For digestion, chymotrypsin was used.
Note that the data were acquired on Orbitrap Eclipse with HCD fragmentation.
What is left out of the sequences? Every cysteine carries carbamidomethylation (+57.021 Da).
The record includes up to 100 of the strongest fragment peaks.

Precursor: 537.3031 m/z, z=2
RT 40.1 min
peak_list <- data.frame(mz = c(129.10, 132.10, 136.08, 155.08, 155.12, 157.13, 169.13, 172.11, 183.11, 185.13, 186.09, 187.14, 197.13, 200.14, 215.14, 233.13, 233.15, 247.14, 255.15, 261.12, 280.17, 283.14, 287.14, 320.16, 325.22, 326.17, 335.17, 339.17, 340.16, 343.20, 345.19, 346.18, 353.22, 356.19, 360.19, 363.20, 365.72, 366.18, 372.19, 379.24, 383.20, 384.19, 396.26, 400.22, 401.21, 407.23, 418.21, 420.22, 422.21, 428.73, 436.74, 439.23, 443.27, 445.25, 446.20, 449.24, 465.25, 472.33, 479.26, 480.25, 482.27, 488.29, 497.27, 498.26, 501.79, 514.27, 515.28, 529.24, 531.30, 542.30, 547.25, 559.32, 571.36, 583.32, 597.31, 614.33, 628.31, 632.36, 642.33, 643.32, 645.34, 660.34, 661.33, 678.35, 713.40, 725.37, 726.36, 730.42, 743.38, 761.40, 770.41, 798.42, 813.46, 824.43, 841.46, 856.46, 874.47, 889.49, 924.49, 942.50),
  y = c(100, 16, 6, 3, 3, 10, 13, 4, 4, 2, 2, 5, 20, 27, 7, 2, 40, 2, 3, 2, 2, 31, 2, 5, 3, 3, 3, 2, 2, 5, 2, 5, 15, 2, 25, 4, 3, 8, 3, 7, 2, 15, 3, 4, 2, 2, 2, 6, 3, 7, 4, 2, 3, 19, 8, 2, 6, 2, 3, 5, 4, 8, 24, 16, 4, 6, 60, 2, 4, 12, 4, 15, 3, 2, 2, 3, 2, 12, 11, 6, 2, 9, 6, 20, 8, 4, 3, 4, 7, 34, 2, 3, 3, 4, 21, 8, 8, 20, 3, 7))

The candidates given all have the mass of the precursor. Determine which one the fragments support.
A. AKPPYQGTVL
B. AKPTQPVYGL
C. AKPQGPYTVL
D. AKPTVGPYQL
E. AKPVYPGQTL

AKPVYPGQTL, candidate E. For the b and y ions, the match counts are 5 for A, 5 for B, 6 for C, 5 for D and 12 for E.

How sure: near certain, 99%
What each peak is:
m/z 132.10: y1
m/z 136.08: imm Y
m/z 183.11: b2-NH3
m/z 200.14: b2
m/z 215.14: y2-H2O
m/z 233.15: y2
m/z 280.17: b5 2+
m/z 283.14: int. PGQ
m/z 287.14: int. GQT
m/z 325.22: int. KPV
m/z 343.20: y3-H2O
m/z 360.19: int. PVY
m/z 379.24: b4-NH3
m/z 384.19: int. PGQT
m/z 396.26: b4
m/z 400.22: y4-H2O
m/z 401.21: y4-NH3
m/z 446.20: int. YPGQ
m/z 488.29: int. KPVY
m/z 497.27: y5-H2O
m/z 498.26: y5-NH3
m/z 514.27: int. PVYPG
m/z 515.28: y5
m/z 542.30: b5-NH3
m/z 559.32: b5
m/z 642.33: int. PVYPGQ
m/z 660.34: y6-H2O
m/z 678.35: y6
m/z 713.40: b7
m/z 813.46: a8
m/z 824.43: b8-NH3
m/z 841.46: b8
m/z 856.46: y8-H2O
m/z 874.47: y8
m/z 924.49: b9-H2O
m/z 942.50: b9